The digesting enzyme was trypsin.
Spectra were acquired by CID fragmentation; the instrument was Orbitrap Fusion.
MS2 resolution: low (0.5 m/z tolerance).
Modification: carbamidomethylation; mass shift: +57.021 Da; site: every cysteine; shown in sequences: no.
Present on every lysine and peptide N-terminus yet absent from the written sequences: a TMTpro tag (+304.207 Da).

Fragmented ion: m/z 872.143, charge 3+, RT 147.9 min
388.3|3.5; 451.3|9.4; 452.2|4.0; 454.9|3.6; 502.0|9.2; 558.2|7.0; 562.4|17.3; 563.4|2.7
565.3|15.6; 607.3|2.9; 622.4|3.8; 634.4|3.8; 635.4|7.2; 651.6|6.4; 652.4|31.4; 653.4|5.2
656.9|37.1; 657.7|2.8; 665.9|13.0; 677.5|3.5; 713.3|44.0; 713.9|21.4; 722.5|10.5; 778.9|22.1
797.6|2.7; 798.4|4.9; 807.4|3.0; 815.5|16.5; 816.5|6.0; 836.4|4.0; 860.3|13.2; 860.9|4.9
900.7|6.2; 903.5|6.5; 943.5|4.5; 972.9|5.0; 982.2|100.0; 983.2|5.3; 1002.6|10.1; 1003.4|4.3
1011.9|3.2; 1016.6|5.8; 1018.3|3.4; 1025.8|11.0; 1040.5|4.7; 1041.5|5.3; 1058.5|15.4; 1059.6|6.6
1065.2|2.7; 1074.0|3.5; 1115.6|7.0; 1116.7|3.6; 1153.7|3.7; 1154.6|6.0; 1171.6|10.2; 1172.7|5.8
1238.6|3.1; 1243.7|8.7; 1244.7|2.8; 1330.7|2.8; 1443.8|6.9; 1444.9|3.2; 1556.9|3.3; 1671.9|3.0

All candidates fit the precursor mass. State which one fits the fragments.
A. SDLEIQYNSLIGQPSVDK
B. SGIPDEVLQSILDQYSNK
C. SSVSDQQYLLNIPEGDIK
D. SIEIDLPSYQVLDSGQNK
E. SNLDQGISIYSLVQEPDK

Candidate B, SGIPDEVLQSILDQYSNK. b and y ion matches: 2 for A, 17 for B, 2 for C, 4 for D and 1 for E.

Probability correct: 99%
Labelled peaks: 451.3 is y1, 452.2 is y1 isotope, 502.0 is b7++, 562.4 is b3, 563.4 is b3 isotope, 565.3 is y2, 622.4 is b9++, 634.4 is y3-H2O, 635.4 is y3-NH3, 652.4 is y3, 653.4 is y3 isotope, 656.9 is b10-H2O++, 665.9 is b10++, 677.5 is y9-H2O++, 713.3 is b11-H2O++, 722.5 is b11++, 778.9 is b12++, 815.5 is y4, 816.5 is y4 isotope, 836.4 is b13++, 900.7 is b14++, 903.5 is b6, 943.5 is y5, 982.2 is b15++, 1002.6 is b7, 1003.4 is b7 isotope, 1016.6 is b16-H2O++, 1025.8 is b16++, 1040.5 is y6-H2O, 1041.5 is y6-NH3, 1058.5 is y6, 1059.6 is y6 isotope, 1115.6 is b8, 1116.7 is b8 isotope, 1154.6 is y7-NH3, 1171.6 is y7, 1172.7 is y7 isotope, 1243.7 is b9, 1244.7 is b9 isotope, 1330.7 is b10, 1443.8 is b11, 1444.9 is b11 isotope, 1556.9 is b12, 1671.9 is b13